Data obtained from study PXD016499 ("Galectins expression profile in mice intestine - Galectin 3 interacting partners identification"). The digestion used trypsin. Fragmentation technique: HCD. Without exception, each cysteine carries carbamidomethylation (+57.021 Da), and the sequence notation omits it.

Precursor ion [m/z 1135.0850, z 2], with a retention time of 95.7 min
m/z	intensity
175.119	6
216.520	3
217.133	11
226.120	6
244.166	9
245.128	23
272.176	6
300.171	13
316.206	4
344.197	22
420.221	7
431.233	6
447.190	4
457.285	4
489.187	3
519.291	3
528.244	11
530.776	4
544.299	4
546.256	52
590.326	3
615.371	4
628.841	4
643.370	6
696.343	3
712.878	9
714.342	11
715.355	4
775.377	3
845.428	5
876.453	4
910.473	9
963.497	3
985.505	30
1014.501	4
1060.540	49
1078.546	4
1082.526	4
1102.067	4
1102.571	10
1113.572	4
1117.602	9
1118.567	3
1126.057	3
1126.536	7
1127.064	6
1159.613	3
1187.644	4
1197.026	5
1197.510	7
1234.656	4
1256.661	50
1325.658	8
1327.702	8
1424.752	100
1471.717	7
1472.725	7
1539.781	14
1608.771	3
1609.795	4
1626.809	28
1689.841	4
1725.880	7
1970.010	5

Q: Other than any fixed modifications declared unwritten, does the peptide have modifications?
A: No modification to report.

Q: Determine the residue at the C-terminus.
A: Arginine, symbol R.

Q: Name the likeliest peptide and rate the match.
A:
  LWPFVSDPAPVPSSQAAVSSAR	very high

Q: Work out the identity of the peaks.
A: 175.119 (y1), 217.133 (PF-CO internal), 245.128 (PF internal), 272.176 (a2), 300.171 (b2), 344.197 (PFV internal), 420.221 (y4), 431.233 (PFVS internal), 519.291 (y5), 530.776 (y11^2+), 544.299 (b4), 546.256 (PFVSD internal), 590.326 (y6), 615.371 (a5), 628.841 (y13^2+), 643.370 (b5), 712.878 (y15^2+), 845.428 (b7), 876.453 (y9), 963.497 (y10), 985.505 (y20^2+), 1060.540 (y11), 1078.546 (y21^2+), 1159.613 (y12), 1256.661 (y13), 1327.702 (y14), 1424.752 (y15), 1539.781 (y16), 1609.795 (y17-NH3), 1626.809 (y17), 1725.880 (y18), 1970.010 (y20)